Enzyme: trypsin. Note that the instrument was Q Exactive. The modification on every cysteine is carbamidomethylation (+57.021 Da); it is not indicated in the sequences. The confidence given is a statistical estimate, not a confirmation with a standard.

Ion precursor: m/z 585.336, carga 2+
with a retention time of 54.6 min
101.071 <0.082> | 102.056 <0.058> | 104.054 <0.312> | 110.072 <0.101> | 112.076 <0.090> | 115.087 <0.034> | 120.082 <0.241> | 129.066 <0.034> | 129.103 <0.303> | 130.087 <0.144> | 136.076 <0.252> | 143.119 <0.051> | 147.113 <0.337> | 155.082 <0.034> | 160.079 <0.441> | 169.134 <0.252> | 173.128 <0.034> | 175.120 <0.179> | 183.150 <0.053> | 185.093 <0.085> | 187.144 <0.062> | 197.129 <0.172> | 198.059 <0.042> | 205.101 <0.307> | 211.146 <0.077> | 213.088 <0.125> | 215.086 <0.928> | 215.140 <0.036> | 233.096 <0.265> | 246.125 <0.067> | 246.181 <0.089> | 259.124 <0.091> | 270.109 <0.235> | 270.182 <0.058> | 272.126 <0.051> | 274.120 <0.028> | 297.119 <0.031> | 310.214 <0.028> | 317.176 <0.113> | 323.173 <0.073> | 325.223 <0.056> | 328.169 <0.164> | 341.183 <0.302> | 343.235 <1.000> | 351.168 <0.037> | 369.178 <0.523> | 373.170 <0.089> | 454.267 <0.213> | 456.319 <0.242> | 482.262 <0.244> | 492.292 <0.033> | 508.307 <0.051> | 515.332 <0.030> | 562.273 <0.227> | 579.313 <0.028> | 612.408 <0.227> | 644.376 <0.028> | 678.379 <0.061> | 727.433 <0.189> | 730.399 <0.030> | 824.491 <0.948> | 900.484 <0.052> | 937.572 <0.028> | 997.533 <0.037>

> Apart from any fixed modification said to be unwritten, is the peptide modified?
No, none.

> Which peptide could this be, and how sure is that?
MTLPDGVLPVK [firm, 99%]

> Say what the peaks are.
343.24 y3
824.49 y8
215.09 b2-H2O
369.18 internal PDGV
147.11 y1
104.05 immonium M
205.10 a2
129.10 y1-H2O
233.10 b2
169.13 internal PV-CO
482.26 internal PDGVL
456.32 y4
270.11 internal PDG
612.41 y6
727.43 y7
197.13 internal PV
328.17 b3-H2O
130.09 y1-NH3
213.09 internal PD
246.18 y2
185.09 internal PD-CO
211.15 internal LP
187.14 internal TL-CO
270.18 internal GVL
325.22 y3-H2O
183.15 internal LP-CO
272.13 internal DGV
215.14 internal TL
310.21 internal VLP
579.31 internal PDGVLP
937.57 y9

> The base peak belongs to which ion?
You are looking at y3 at m/z 343.235, which corresponds to the last 3 residues (PVK), charge 1+.

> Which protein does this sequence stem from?
biotin carboxylase (HMPREF9195_00470, A0AA87TFP2, Treponema medium), residues 320 to 330.

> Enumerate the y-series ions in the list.
y1, y2, y3, y4, y6, y7, y8 and y9.